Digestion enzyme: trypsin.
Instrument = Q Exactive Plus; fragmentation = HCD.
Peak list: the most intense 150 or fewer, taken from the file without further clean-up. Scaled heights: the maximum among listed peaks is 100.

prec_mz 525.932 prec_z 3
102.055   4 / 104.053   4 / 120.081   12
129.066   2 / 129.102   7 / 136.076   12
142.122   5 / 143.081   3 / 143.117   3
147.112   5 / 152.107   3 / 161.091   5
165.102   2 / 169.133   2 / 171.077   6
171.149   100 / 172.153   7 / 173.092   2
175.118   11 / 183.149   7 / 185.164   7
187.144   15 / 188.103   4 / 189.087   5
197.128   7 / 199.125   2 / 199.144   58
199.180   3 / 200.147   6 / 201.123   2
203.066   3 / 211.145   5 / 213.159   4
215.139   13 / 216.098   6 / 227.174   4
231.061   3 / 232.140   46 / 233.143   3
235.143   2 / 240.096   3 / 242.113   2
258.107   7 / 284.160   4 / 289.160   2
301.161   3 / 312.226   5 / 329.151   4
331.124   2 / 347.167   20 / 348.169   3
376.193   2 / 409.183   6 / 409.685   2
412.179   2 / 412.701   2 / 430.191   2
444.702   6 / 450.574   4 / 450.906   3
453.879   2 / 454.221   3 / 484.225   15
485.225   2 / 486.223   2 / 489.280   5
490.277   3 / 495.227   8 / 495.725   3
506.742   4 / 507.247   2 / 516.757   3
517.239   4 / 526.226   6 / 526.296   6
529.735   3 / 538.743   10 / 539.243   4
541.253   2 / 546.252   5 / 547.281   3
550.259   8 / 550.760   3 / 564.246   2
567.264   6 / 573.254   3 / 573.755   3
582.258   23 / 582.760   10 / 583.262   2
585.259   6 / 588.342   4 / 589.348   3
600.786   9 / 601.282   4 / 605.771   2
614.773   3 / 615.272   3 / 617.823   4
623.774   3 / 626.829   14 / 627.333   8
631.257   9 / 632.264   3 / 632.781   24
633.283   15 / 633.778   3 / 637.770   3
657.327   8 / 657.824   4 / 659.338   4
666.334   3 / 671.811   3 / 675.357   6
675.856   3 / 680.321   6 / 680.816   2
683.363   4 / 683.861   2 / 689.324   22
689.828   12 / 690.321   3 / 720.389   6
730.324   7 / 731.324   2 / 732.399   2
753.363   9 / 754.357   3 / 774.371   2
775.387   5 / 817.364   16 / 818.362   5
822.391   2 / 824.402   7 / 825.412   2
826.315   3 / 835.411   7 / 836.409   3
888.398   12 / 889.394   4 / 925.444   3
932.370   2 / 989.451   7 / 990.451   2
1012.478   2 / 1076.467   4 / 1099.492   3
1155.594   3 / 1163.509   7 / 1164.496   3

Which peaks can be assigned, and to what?
104.053 (M immonium) | 161.091 (int(TS-CO)) | 171.077 (int(TS-H2O)) | 171.149 (a2+) | 172.153 (a2+ M+1) | 173.092 (int(TA)) | 175.118 (y1+) | 185.164 (int(VL-CO)) | 187.144 (int(LT-CO)) | 189.087 (int(TS)) | 197.128 (int(LT-H2O)) | 199.144 (b2+) | 200.147 (b2+ M+1) | 213.159 (int(VL)) | 215.139 (int(LT)) | 232.140 (y2+) | 233.143 (y2+ M+1) | 312.226 (b3+) | 347.167 (y3+) | 348.169 (y3+ M+1) | 409.183 (y7++) | 409.685 (y7++ M+1) | 412.701 (y8-CH4SO++) | 444.702 (y8++) | 484.225 (y4+) | 485.225 (y4+ M+1) | 486.223 (y9-H2O++) | 495.227 (y9++) | 495.725 (y9++ M+1) | 506.742 (y10-CH4SO++) | 507.247 (y10-CH4SO++ M+1) | 529.735 (y10-H2O++) | 538.743 (y10++) | 539.243 (y10++ M+1) | 550.259 (y11-CH4SO++) | 550.760 (y11-CH4SO++ M+1) | 567.264 (y5-CH4SO+) | 573.254 (y11-H2O++) | 573.755 (y11-H2O++ M+1) | 582.258 (y11++) | 582.760 (y11++ M+1) | 583.262 (y11++ M+2) | 600.786 (y12-CH4SO++) | 623.774 (y12-H2O++) | 631.257 (y5+) | 632.264 (y5+ M+1) | 632.781 (y12++) | 633.283 (y12++ M+1) | 657.327 (y13-CH4SO++) | 657.824 (y13-CH4SO++ M+1) | 666.334 (y6-CH4SO+) | 680.321 (y13-H2O++) | 680.816 (y13-H2O++ M+1) | 689.324 (y13++) | 689.828 (y13++ M+1) | 730.324 (y6+) | 731.324 (y6+ M+1) | 753.363 (y7-CH4SO+) | 817.364 (y7+) | 818.362 (y7+ M+1) | 824.402 (y8-CH4SO+) | 825.412 (y8-CH4SO+ M+1) | 888.398 (y8+) | 889.394 (y8+ M+1) | 925.444 (y9-CH4SO+) | 989.451 (y9+) | 990.451 (y9+ M+1) | 1012.478 (y10-CH4SO+) | 1076.467 (y10+) | 1163.509 (y11+)

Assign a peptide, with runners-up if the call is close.
1) VVLTSSTASVM(ox)HN(deam)GR 99%

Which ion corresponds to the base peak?
The peak at m/z 171.149 is the ion a2+, which here means the first 2 residues (VV), charge 1+, minus CO.

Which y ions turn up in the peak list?
y1, y2, y3, y4, y5, y6, y7, y8, y9, y10, y11, y12 and y13.

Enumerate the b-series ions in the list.
b2 and b3.